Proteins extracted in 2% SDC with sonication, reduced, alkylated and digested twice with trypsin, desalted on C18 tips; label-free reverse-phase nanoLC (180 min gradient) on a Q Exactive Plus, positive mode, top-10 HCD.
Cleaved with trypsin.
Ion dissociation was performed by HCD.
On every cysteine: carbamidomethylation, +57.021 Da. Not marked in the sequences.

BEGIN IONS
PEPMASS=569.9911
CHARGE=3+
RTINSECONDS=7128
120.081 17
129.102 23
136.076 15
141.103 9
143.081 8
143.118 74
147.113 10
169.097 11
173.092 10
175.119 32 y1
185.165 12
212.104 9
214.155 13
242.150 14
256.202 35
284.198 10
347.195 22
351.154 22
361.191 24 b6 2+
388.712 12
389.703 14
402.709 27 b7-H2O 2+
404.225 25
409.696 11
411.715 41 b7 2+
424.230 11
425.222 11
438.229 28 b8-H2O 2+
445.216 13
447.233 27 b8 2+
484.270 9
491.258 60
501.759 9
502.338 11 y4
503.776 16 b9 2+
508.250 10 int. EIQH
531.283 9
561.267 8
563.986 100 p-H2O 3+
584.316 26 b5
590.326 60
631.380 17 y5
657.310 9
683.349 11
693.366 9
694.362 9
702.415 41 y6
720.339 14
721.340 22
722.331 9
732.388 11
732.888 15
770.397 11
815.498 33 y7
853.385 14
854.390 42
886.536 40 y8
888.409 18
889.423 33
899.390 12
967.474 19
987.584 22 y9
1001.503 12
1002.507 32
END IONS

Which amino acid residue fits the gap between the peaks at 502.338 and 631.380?
Subtraction gives 129.042, which matches the residue mass of glutamate (E) (129.043).

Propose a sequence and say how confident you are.
GREIQHTALAETLLR - very high

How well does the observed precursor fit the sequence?
Computed m/z 569.9882, giving +5.1 ppm error.

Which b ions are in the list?
b5, b6, b7, b8 and b9.